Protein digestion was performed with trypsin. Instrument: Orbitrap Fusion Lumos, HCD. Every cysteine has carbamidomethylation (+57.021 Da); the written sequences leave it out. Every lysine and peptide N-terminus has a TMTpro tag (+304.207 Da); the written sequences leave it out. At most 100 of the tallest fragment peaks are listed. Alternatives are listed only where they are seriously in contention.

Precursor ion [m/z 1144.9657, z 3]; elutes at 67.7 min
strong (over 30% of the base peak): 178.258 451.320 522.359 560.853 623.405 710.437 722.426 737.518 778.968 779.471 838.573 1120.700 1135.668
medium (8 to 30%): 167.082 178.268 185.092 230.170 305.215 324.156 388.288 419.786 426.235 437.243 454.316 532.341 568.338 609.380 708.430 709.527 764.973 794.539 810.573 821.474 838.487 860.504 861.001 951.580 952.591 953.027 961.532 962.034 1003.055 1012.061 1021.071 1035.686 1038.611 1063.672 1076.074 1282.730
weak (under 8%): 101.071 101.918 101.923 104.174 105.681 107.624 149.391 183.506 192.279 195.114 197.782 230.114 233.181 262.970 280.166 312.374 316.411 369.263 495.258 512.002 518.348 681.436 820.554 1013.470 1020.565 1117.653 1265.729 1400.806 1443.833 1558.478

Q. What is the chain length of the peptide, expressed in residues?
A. Number of residues: 23.

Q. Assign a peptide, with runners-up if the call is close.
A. KTPQGPPEIYSDTQFPSLQSTAK
Confidence: 99%

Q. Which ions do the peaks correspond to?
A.
101.071,imm(Q)
167.082,int(PS-H2O)
185.092,int(PS)
195.114,int(PP)
230.114,int(TQ)
305.215,cleaved tag
324.156,int(PPE)
369.263,b1++
419.786,b2++
426.235,int(PSLQ)
437.243,int(PPEI)
451.320,y1+
522.359,y2+
532.341,b4++
560.853,b5++
568.338,y8++
609.380,b6++
623.405,y3+
709.527,a1+
710.437,y4+
722.426,b8++
737.518,b1+
778.968,b9++
779.471,b9++ M+1
810.573,a2+
820.554,b2-H2O+
821.474,y5-NH3+
838.487,y5+
838.573,b2+
860.504,b10++
861.001,b10++ M+1
951.580,y6+
952.591,y6+ M+1
953.027,b12-NH3++
961.532,b12++
962.034,b12++ M+1
1003.055,b13-H2O++
1012.061,b13++
1035.686,a4+
1038.611,y7+
1063.672,b4+
1076.074,b14++
1117.653,y8-H2O+
1120.700,b5+
1135.668,y8+
1282.730,y9+
1443.833,b8+